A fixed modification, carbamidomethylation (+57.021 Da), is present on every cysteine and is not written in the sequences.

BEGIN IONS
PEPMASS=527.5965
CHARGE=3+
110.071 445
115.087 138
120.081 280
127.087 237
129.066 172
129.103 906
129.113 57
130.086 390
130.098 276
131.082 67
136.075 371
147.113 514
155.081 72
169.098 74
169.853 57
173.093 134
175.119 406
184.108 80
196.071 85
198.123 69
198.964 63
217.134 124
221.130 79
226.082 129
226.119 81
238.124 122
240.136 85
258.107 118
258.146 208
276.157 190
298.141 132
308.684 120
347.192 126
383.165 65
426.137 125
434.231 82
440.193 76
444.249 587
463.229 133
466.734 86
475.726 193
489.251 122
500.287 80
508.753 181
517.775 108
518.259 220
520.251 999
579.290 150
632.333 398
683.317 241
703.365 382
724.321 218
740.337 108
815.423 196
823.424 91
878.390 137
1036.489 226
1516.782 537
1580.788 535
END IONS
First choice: DKRPFSM(ox)ASTPAEK
Reliability: near certain, 99%
Close rivals: none close
Modified residues: oxidation on M7
Molecular formula: C67H109N19O23S
Monoisotopic mass: 1579.7664 Da
Precursor error: +0.8 ppm
Intensity explained: 40%
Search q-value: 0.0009
Fragment matches:
* 120.081 = imm F
* 129.103 = y1-H2O
* 129.113 = imm R
* 130.086 = y1-NH3
* 147.113 = y1
* 226.119 = b2-H2O
* 240.136 = b4-H2O++
* 258.146 = y2-H2O
* 276.157 = y2
* 298.141 = PAE internal
* 347.192 = y3
* 444.249 = y4
* 632.333 = y6
* 703.365 = y7
* 1036.489 = b9
* 1580.788 = p

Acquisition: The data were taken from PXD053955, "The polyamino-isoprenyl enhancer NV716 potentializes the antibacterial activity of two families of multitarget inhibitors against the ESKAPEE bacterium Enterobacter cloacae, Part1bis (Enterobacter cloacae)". Material from Enterobacter cloacae was analysed. The digestion used trypsin. Acquired on Q Exactive Plus. Fragment peaks have been charge-reduced to 1+ wherever their charge could be determined.